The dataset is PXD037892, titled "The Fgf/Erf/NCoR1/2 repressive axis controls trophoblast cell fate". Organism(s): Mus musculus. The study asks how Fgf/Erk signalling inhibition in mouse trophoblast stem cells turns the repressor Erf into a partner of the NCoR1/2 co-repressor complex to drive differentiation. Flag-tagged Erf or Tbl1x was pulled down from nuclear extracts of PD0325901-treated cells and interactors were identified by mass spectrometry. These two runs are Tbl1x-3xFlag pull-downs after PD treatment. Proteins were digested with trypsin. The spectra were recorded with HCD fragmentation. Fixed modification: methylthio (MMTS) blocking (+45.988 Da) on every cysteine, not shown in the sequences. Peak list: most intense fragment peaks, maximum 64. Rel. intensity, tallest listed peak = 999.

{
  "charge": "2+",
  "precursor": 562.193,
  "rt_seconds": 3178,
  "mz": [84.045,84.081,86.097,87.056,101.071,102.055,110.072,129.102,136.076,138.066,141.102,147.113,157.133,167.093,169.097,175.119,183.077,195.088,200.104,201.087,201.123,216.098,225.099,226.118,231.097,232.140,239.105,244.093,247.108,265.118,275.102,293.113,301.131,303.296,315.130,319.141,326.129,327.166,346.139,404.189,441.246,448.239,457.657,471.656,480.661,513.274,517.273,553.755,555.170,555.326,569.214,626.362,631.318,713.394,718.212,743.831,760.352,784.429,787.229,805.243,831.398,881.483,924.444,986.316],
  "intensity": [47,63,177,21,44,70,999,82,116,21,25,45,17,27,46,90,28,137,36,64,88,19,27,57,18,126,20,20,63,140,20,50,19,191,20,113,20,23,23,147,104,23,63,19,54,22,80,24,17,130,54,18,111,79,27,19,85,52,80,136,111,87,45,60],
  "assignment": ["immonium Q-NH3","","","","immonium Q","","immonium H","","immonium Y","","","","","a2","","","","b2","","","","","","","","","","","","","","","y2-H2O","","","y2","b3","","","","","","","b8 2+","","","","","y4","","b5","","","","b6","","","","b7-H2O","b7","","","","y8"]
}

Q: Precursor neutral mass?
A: (m/z − 1.00728) × 2 = 1122.371 Da.

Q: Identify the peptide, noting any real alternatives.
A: {"HGMQDCSHY": "secure, 99%"}

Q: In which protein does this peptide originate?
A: Probable helicase senataxin (Setx, A2AKX3), residues 1804 to 1812.

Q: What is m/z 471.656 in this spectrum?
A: The peak at m/z 471.656 comes from b8 2+, that is, the first 8 residues (HGMQDCSH), charge 2+.

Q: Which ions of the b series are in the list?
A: b2, b3, b5, b6, b7 and b8.

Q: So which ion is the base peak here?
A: Ion immonium H is the peak at m/z 110.072: the immonium ion of histidine.